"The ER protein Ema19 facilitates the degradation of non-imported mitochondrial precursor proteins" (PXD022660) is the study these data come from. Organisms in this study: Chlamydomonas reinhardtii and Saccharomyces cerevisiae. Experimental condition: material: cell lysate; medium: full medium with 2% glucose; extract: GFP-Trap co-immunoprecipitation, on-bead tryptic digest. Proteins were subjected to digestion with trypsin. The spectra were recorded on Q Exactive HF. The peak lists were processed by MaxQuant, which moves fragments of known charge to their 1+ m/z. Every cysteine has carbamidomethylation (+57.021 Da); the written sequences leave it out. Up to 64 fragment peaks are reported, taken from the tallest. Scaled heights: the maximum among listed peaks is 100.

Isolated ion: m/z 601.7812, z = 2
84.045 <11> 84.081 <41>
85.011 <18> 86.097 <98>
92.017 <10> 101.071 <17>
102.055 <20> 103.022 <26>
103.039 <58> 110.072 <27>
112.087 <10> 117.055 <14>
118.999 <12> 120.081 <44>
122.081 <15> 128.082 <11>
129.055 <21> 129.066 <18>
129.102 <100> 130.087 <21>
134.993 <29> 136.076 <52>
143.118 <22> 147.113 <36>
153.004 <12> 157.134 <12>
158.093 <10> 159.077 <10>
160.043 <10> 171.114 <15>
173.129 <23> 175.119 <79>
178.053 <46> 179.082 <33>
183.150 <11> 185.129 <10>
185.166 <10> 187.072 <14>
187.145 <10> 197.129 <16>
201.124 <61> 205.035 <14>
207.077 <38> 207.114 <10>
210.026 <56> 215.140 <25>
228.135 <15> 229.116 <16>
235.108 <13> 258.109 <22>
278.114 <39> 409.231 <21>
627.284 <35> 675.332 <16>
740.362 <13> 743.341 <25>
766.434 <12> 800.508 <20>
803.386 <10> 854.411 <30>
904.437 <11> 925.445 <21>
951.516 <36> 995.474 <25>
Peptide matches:
1. [+43.0058]-YAANIEGHER	0.85
Monoisotopic mass: 1201.5476 Da
Mass error: +0.2 ppm
Matched intensity: 31%
Cleavages seen: 6 of 9
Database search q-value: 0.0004
Source protein: 5'-3' exoribonuclease 1 (XRN1, P22147)
Observed mass: 1201.548 Da
Order not fixed by the main ion series: E6-E9
Peak annotations: y(1) at 175.12, y(5) at 627.28, y(6) at 740.36, y(7) at 854.41, y(8) at 925.45, b(1) at 207.08, b(2) at 278.11, y(1)-NH3 at 158.09, a(1) at 179.08, immonium E-H2O at 84.05, immonium L/I at 86.10, immonium E at 102.06, immonium H at 110.07, immonium R-NH3 at 112.09, immonium Y at 136.08